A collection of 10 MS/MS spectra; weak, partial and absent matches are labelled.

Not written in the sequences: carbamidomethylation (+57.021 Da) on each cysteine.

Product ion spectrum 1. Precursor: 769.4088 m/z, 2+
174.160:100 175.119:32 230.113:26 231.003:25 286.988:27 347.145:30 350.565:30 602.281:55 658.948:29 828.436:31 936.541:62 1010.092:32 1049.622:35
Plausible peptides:
1. SGDTQIIIDYATLK - tentative
Precursor neutral mass: 1536.803 Da
Marked peaks:
y8	936.541
b6	602.281
y9	1049.622
b8	828.436

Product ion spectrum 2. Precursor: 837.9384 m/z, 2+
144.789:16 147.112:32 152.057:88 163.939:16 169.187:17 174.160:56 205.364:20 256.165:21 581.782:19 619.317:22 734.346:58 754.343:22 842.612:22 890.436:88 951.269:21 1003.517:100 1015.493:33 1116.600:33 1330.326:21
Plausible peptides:
1. LSSGDVILGVGATDGWK - good
Modified residues: none
Share of listed intensity explained: 44%
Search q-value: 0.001
Species: Caenorhabditis elegans
Precursor neutral mass: 1673.862 Da
Marked peaks:
y10	1003.517
y9	890.436
y7	734.346
y11	1116.600
y1	147.112

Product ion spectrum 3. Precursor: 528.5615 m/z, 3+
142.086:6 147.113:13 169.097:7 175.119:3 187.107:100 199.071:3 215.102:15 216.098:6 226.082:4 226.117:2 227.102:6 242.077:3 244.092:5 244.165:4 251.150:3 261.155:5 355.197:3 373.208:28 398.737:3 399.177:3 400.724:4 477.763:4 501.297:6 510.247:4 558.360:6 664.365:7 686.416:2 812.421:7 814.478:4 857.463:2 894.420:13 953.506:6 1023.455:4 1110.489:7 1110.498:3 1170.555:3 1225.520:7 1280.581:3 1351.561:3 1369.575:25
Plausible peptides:
1. DVGSDSEDDYKPEK - firm
Modified residues: none
Share of listed intensity explained: 68%
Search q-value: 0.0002
Species: Caenorhabditis elegans
Precursor neutral mass: 1582.663 Da
Marked peaks:
y3++	187.107
y3	373.208
y12	1369.575
b2	215.102
y1	147.113
y7	894.420
y5	664.365
y10	1225.520
y4	501.297
int(PE)	227.102
y8	1023.455
y12-H2O	1351.561
y9	1110.498
y3-H2O	355.197

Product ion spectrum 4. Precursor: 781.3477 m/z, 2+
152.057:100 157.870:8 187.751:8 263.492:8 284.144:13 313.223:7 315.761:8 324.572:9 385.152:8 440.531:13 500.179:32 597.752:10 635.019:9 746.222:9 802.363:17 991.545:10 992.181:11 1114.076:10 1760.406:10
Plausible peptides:
1. [Gln->pyro-Glu]-QCLDFLEYAYEK - good
Modified residues: cyclisation to pyroglutamate on the N-terminus
Share of listed intensity explained: 19%
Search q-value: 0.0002
Species: Caenorhabditis elegans
Precursor neutral mass: 1560.681 Da
Marked peaks:
b4	500.179
y6	802.363
b3	385.152

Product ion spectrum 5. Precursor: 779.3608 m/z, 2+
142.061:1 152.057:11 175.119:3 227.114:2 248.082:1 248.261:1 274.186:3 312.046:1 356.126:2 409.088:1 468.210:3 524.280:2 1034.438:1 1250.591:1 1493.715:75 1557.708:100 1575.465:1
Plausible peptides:
1. SRPGCM[Oxidation]ITDTTFR - tentative
Precursor neutral mass: 1556.707 Da
Marked peaks:
precursor	1557.708
y1	175.119
y4	524.280
b2-NH3	227.114
b9	1034.438
y11-CH4SO	1250.591

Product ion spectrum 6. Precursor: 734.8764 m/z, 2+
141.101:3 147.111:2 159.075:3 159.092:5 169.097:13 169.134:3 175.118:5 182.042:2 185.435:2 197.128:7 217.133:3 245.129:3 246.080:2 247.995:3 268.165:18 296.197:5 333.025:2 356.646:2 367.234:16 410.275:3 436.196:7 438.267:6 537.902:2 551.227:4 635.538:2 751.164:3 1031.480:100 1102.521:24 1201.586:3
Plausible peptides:
1. APVVAPPMSEVESR - good
Modified residues: none
Share of listed intensity explained: 81%
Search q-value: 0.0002
Species: Caenorhabditis elegans
Precursor neutral mass: 1467.738 Da
Marked peaks:
y9	1031.480
y10	1102.521
b3	268.165
b4	367.234
b2	169.097
int(PV)	197.128
b5	438.267
y1	175.118
int(PVV)	296.197
a2	141.101
y11	1201.586
int(PV-CO)	169.134
a5	410.275

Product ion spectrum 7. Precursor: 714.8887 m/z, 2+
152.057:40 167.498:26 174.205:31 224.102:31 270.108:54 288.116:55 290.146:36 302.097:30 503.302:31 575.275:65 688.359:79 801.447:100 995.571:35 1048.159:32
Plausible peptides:
1. ESAVQLLLGLDDR - good
Modified residues: none
Share of listed intensity explained: 60%
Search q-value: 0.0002
Species: Caenorhabditis elegans
Precursor neutral mass: 1427.763 Da
Marked peaks:
y7	801.447
y6	688.359
y5	575.275
b3	288.116
b3-H2O	270.108
y2	290.146

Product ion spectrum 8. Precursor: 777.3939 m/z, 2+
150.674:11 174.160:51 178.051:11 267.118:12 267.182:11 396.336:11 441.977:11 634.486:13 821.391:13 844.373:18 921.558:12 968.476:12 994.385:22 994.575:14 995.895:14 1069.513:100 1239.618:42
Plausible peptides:
1. ASGVGITFSESTLER - good
Modified residues: none
Share of listed intensity explained: 44%
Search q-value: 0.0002
Species: Caenorhabditis elegans
Precursor neutral mass: 1552.773 Da
Marked peaks:
y9	1069.513
y11	1239.618
y7	821.391
y8	968.476

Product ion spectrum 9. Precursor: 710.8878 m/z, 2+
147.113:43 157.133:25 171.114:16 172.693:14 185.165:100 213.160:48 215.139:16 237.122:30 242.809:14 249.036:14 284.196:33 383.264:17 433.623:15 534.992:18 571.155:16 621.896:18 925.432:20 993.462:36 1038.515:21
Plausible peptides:
1. VLAVLVNYGSEEK - good
Modified residues: none
Share of listed intensity explained: 58%
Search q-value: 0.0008
Species: Caenorhabditis elegans
Precursor neutral mass: 1419.761 Da
Marked peaks:
a2	185.165
b2	213.160
y1	147.113
b3	284.196
y9	1038.515
y8	925.432
b4	383.264
int(AV)	171.114

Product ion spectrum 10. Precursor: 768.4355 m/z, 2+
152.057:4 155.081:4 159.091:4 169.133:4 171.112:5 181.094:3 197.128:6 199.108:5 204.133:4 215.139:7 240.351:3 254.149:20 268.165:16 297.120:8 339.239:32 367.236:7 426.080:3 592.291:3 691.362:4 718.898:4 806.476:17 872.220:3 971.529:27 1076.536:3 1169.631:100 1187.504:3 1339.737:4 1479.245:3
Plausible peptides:
1. VPGLPTPVENMILR - good
Modified residues: none
Share of listed intensity explained: 76%
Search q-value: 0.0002
Species: Caenorhabditis elegans
Precursor neutral mass: 1534.856 Da
Marked peaks:
y10	1169.631
a4	339.239
y8	971.529
b3	254.149
int(PGL)	268.165
b4	367.236
b2	197.128
int(PT)	199.108
int(GL)	171.112
a2	169.133
y12	1339.737
y13++	718.898
int(PG)	155.081

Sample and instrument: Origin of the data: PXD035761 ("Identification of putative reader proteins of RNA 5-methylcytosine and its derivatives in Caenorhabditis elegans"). Material from Caenorhabditis elegans was analysed. Cleaved with trypsin. The mass spectrometer was Q Exactive. Fragment peaks have been charge-reduced to 1+ wherever their charge could be determined.